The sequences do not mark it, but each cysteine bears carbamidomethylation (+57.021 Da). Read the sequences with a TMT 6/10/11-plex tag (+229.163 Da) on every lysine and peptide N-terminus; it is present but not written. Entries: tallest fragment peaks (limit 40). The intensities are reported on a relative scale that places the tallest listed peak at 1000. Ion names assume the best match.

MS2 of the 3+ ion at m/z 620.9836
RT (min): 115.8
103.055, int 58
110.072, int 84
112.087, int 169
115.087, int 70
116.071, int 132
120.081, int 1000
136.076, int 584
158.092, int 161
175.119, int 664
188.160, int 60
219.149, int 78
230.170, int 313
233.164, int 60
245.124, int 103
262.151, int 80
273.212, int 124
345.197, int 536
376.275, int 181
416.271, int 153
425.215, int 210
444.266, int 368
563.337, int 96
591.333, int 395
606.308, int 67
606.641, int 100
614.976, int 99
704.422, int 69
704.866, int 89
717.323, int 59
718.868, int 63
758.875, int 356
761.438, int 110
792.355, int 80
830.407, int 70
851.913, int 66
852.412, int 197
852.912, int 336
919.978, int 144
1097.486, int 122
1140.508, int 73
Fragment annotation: no ion series assigned
Call: no confident match
Observed mass: 1859.929 Da

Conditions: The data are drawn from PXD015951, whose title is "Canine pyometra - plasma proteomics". Taxonomy: Canis lupus familiaris. Proteolysis was carried out with trypsin. Acquired on Q Exactive Plus.